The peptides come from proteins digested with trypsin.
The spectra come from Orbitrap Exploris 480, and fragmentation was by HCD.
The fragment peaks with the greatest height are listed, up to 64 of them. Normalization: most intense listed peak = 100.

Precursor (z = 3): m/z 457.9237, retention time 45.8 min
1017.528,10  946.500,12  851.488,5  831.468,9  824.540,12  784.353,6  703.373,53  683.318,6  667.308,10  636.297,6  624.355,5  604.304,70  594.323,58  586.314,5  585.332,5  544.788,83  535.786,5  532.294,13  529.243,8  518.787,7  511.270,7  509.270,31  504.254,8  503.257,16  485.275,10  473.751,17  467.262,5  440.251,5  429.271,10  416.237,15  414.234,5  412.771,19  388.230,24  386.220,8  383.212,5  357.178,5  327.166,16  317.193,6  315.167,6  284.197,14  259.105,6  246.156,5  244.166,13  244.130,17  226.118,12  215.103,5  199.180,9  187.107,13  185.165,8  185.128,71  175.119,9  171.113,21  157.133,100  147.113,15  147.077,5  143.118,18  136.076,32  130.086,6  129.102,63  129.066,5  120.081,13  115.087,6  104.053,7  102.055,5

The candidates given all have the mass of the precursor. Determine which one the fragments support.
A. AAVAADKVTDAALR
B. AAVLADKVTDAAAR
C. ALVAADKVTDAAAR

The answer is C.

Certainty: high
Peak annotations:
y1+	175.119
y2+	246.156
y3+	317.193
y4+	388.230
y5+	503.257
y6+	604.304
y7+	703.373
y8+	831.468
y8++	416.237
y9+	946.500
y9++	473.751
y10+	1017.528
y10++	509.270
y11++	544.788
y12++	594.323
b2+	185.128
b3+	284.197
y11-H2O++	535.786
a2+	157.133
int VA-CO	143.118
int VA	171.113
int DK	244.130
int ADK	315.167
int VAAD	357.178
int ADKV	414.234